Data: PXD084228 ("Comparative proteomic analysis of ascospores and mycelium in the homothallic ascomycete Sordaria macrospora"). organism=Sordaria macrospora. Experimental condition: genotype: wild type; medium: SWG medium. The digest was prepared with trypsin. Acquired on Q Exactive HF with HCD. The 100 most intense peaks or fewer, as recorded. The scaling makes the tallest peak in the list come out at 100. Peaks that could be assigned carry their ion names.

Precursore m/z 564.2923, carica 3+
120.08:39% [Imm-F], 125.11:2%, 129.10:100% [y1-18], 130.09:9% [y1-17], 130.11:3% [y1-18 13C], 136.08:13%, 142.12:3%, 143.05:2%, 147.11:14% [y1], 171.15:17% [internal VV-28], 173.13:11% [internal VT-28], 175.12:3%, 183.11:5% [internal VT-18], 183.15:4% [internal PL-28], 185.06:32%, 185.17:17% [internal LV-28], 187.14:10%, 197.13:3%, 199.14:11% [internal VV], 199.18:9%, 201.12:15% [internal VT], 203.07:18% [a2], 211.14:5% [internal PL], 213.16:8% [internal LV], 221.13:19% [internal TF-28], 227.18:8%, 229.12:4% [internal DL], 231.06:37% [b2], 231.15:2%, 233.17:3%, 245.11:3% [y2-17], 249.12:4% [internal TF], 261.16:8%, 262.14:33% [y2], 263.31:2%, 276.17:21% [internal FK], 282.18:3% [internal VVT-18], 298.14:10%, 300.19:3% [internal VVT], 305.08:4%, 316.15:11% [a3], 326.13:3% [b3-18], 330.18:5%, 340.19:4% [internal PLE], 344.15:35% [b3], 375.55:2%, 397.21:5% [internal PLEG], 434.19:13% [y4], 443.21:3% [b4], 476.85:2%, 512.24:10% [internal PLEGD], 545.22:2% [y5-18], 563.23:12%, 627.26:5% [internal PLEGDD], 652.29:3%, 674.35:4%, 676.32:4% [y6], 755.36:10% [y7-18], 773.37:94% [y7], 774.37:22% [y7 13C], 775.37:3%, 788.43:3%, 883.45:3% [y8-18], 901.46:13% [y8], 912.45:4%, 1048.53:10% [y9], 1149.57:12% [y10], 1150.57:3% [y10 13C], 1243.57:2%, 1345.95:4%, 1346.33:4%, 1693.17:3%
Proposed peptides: {"DDLVVTFKPLEGDDK": "confident"}
Modifications: none
Formula: C75H119N17O27
Monoisotopic mass: 1689.8461 Da
Bonds covered: 11 of 14
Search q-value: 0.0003
Protein: Catechol dioxygenase (SMACR_00655, A0A8S8ZV27)
Location: 263-277
Precursor neutral mass: 1689.855 Da
Residues the ladder does not order: L10-E11, G12-D13